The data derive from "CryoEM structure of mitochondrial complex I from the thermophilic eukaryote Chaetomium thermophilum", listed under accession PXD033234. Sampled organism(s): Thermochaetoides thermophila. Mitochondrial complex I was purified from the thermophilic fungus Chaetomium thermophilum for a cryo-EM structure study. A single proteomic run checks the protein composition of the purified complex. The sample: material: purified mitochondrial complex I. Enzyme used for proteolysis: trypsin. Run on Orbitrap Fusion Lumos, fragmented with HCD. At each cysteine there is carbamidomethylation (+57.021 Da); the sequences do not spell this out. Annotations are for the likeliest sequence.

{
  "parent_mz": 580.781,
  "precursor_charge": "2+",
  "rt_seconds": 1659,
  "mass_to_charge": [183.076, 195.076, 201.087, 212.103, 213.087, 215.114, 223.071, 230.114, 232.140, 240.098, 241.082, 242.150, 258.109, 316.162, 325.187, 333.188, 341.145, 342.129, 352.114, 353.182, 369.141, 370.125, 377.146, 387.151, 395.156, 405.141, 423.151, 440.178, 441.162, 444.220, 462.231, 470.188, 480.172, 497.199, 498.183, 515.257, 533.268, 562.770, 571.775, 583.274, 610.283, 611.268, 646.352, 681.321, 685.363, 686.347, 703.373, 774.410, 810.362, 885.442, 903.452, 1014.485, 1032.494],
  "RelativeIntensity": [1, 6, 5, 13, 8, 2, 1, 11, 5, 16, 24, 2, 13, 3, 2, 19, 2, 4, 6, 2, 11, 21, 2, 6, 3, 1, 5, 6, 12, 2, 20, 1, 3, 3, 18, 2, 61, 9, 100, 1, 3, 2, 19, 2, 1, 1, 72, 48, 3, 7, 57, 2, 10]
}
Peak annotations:
- y2 +GR, 232.140
- y3 +T, 333.188
- y4 +E, 462.231
- y5 +A, 533.268
- y6 +L, 646.352
- y7 +G, 703.373
- y8 +A, 774.410
- y9 +E, 903.452
- y10 +E, 1032.494
- b2 +QE, 258.109
- b3 +E, 387.151
- y2-NH3, 215.114
- y3-NH3, 316.162
- y4-H2O, 444.220
- y5-H2O, 515.257
- y7-H2O, 685.363
- y7-NH3, 686.347
- y9-H2O, 885.442
- y10-H2O, 1014.485
- b2-H2O, 240.098
- b2-NH3, 241.082
- b3-H2O, 369.141
- b3-NH3, 370.125
- b4-H2O, 440.178
- b4-NH3, 441.162
- b5-H2O, 497.199
- b5-NH3, 498.183
- b6-H2O, 610.283
- b6-NH3, 611.268
- b7-H2O, 681.321
- b8-H2O, 810.362
- a2, 230.114
- precursor-H2O^2, 571.775
- EA-H2O internal, 183.076
- EA internal, 201.087
- AGL internal, 242.150
Sequence: QEEAGLAETGR (very strong, 99%)
Modified residues: none
Formula: C46H77N15O20
Monoisotopic mass: 1159.5469 Da
Backbone bonds with an ion: 9 of 10
Protein match: ATP synthase subunit alpha (CTHT_0073120, G0SHR7)
Organism: Chaetomium thermophilum
Order taken from the database: G10-R11